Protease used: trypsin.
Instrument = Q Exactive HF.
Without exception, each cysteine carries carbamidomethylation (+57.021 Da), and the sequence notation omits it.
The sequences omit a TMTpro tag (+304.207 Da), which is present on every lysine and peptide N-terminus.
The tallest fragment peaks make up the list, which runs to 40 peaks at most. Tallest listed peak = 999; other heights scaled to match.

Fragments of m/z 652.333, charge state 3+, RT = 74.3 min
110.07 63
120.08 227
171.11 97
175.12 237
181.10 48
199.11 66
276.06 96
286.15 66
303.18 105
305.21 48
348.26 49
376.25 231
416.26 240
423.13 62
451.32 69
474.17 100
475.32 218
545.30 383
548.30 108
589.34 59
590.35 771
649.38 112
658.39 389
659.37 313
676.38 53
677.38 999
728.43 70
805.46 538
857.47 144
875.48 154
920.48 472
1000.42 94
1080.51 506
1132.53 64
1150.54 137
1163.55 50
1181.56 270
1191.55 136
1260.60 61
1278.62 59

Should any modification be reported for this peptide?
No, there is none to report.

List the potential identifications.
AVDSPTCDFLELQR (99%)

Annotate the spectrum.
- 677.38: b4
- 590.35: b3
- 805.46: y6
- 1080.51: y8
- 920.48: y7
- 658.39: y5
- 545.30: y4
- 659.37: b4-18
- 1181.56: y9
- 416.26: y3
- 175.12: y1
- 376.25: b1
- 120.08: F immonium
- 475.32: b2
- 875.48: b6
- 857.47: b6-18
- 1150.54: b8
- 649.38: a4
- 303.18: y2
- 474.17: internal PTCD
- 171.11: internal PT-28
- 276.06: internal CD
- 199.11: internal PT
- 286.15: y2-17
- 1132.53: b8-18
- 423.13: internal CDF
- 1260.60: y10-18
- 1278.62: y10
- 1163.55: y9-18
- 348.26: a1
- 305.21: whole tag
- 181.10: internal PT-18

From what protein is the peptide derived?
Cell cycle and apoptosis regulator 2 (Ccar2, F1LM55), residues 232 to 245.

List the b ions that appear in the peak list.
b1, b2, b3, b4, b6 and b8.

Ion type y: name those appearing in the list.
y1, y2, y3, y4, y5, y6, y7, y8, y9 and y10.

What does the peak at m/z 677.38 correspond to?
The ion at m/z 677.38 is b4, corresponding to the first 4 residues (AVDS), charge 1+.